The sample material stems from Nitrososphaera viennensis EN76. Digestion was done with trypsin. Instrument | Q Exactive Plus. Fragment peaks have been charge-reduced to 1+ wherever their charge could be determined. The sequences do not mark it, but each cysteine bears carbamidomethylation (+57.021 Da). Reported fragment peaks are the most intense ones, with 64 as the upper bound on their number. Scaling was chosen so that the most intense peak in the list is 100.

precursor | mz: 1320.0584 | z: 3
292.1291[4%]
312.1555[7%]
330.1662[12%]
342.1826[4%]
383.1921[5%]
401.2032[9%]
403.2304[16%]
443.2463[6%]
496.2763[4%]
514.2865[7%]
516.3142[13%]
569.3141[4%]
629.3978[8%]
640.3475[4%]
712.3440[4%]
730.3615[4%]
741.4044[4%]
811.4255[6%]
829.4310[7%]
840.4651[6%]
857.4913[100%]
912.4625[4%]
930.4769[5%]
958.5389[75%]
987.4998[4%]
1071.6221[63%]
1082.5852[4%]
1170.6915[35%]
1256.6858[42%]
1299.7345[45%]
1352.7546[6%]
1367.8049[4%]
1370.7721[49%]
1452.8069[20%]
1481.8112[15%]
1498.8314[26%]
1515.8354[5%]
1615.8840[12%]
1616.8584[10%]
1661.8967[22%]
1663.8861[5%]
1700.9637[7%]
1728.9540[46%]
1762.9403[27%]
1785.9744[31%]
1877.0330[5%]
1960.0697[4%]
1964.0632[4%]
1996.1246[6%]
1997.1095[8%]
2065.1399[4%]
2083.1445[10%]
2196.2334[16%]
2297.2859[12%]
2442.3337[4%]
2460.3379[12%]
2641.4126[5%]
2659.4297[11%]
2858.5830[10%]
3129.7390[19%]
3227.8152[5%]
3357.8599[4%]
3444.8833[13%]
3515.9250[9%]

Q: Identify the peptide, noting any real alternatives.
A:
  LSELASEVTGLRPVYLGPLSLTYQAEVLTPMLLNAAK 99%

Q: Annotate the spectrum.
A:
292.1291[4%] internal-YQ
312.1555[7%] b3-H2O
330.1662[12%] b3
342.1826[4%] internal-PML
383.1921[5%] unassigned
401.2032[9%] internal-SELA
403.2304[16%] y4
443.2463[6%] b4
496.2763[4%] b5-H2O
514.2865[7%] b5
516.3142[13%] y5
569.3141[4%] internal-PMLLN
629.3978[8%] y6
640.3475[4%] internal-PMLLNA
712.3440[4%] unassigned
730.3615[4%] b7
741.4044[4%] y14-NH3(2+)
811.4255[6%] b8-H2O
829.4310[7%] b8
840.4651[6%] y8-NH3
857.4913[100%] y8
912.4625[4%] b9-H2O
930.4769[5%] b9
958.5389[75%] y9
987.4998[4%] b10
1071.6221[63%] y10
1082.5852[4%] unassigned
1170.6915[35%] y11
1256.6858[42%] b12
1299.7345[45%] y12
1352.7546[6%] y13-H2O
1367.8049[4%] unassigned
1370.7721[49%] y13
1452.8069[20%] b14
1481.8112[15%] y14-NH3
1498.8314[26%] y14
1515.8354[5%] unassigned
1615.8840[12%] b15
1616.8584[10%] unassigned
1661.8967[22%] y15
1663.8861[5%] unassigned
1700.9637[7%] a16
1728.9540[46%] b16
1762.9403[27%] y16
1785.9744[31%] b17
1877.0330[5%] unassigned
1960.0697[4%] unassigned
1964.0632[4%] unassigned
1996.1246[6%] b19
1997.1095[8%] unassigned
2065.1399[4%] b20-H2O
2083.1445[10%] b20
2196.2334[16%] b21
2297.2859[12%] b22
2442.3337[4%] b23-H2O
2460.3379[12%] b23
2641.4126[5%] b25-H2O
2659.4297[11%] b25
2858.5830[10%] y26
3129.7390[19%] y29
3227.8152[5%] unassigned
3357.8599[4%] y31
3444.8833[13%] y32
3515.9250[9%] y33

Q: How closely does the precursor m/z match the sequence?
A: theoretical_mz=1320.0585; error=-0.1 ppm.

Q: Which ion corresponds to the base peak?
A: The peak at m/z 857.4913 is y8: the last 8 residues (PMLLNAAK), charge 1+.